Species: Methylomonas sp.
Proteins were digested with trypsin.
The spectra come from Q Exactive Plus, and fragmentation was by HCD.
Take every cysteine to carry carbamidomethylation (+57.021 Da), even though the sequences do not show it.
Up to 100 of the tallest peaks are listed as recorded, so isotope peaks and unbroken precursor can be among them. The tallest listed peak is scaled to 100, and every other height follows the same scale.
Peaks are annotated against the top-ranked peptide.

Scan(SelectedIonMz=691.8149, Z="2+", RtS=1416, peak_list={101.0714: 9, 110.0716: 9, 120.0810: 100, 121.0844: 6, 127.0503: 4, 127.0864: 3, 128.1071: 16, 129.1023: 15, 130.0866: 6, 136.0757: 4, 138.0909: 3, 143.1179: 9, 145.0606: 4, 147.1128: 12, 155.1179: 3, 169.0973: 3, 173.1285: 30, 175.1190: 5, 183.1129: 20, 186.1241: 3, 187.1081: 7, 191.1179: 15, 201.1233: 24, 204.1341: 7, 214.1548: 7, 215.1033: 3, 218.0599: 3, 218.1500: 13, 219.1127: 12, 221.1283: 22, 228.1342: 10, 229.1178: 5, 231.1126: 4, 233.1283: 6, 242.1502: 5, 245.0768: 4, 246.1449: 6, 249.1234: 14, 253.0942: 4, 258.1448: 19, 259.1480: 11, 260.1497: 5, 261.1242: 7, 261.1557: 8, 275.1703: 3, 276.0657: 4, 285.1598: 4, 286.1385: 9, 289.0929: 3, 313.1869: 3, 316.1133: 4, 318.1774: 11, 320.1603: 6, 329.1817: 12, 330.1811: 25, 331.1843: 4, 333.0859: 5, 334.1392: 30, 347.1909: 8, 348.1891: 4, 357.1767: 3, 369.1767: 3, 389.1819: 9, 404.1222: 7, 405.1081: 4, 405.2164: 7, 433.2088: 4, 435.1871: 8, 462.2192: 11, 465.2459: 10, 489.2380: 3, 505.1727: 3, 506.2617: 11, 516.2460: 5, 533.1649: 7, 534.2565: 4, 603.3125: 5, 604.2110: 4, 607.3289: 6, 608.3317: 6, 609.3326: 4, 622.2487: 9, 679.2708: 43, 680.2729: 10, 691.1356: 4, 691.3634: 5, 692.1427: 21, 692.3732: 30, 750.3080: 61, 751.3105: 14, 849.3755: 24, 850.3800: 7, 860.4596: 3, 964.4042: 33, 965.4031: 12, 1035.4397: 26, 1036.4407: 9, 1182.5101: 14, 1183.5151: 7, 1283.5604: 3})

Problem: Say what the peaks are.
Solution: y1 (147.1128); y2 (218.1500); y3 (347.1909); y4 (462.2192); y5 (622.2487); y6 (679.2708); y7 (750.3080); y8 (849.3755); y9 (964.4042); y10 (1035.4397); y11 (1182.5101); y12 (1283.5604); b2 (201.1233); b3 (348.1891); b5 (534.2565); y1-H2O (129.1023); y1-NH3 (130.0866); y3-H2O (329.1817); b2-H2O (183.1129); b3-H2O (330.1811); b5-H2O (516.2460); a2 (173.1285); a5 (506.2617); int DV-CO (187.1081); int FA-CO (191.1179); int DV (215.1033); int GC (218.0599); int FA (219.1127); int TF-CO (221.1283); int VAG (228.1342); int TF-H2O (231.1126); int DE (245.0768); int TF (249.1234); int CD (276.0657); int ADV (286.1385); int DEA (316.1133); int TFA (320.1603); int GCD (333.0859); int FAD (334.1392); int ADVA (357.1767); int AGCD (404.1222); int CDE (405.1081); int FADV (433.2088); int TFAD (435.1871); immonium F (120.0810); immonium F M+1 (121.0844); b3-H2O M+1 (331.1843); y6 M+1 (680.2729); y7 M+1 (751.3105); y8 M+1 (850.3800); y9 M+1 (965.4031); y10 M+1 (1036.4407); y11 M+1 (1183.5151)

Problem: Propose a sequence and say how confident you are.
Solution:
1. VTFADVAGCDEAK - secure, 99%

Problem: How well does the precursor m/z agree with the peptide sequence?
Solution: Against the calculated m/z of 691.8165, the error is -2.3 ppm.

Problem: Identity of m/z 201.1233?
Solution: m/z 201.1233 is identified as b2, representing the first 2 residues (VT), charge 1+.

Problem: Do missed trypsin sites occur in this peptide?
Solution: No, none.